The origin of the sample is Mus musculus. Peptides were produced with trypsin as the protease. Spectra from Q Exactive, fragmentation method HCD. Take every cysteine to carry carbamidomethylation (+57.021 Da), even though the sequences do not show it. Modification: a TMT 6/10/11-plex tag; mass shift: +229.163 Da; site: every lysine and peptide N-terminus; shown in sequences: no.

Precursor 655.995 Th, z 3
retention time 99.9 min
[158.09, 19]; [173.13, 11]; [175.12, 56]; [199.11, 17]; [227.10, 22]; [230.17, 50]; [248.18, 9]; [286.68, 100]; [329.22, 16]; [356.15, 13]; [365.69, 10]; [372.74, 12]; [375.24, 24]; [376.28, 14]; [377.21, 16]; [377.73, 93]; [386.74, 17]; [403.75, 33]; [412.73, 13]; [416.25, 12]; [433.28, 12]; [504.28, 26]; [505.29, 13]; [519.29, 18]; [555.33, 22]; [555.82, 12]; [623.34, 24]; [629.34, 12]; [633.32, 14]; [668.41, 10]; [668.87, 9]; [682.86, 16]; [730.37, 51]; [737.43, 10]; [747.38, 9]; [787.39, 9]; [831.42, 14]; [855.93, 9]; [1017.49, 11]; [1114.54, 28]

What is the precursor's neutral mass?
1964.963 Da, from (m/z − 1.00728) × 3.

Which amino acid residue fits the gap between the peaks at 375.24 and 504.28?
They sit 129.04 apart, and that matches glutamate (E) (residue mass 129.04).

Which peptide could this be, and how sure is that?
WRLS[Phospho]PGETPEESLR
Estimated confidence: 99%

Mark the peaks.
175.12 is y1; 375.24 is y3; 504.28 is y4; 633.32 is y5; 730.37 is y6; 365.69 is y6(2+); 831.42 is y7; 1017.49 is y9; 1114.54 is y10; 416.25 is b1; 286.68 is b2(2+); 158.09 is y1-NH3; 555.33 is b2-NH3; 668.41 is b3-NH3; 377.73 is b4-H3PO4(2+); 519.29 is b7-H3PO4(2+); 682.86 is b10-H3PO4(2+); 747.38 is b11-H3PO4(2+); 623.34 is p-H3PO4(3+); 199.11 is int TP; 227.10 is int PE; 356.15 is int PEE; 230.17 is tag ion

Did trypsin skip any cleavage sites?
Yes: after R2 (1 in all).

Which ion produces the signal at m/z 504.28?
m/z 504.28 is labelled y4, which refers to the last 4 residues (ESLR), charge 1+.

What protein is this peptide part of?
Phostensin (Ppp1r18, Q8BQ30), residues 191 to 204.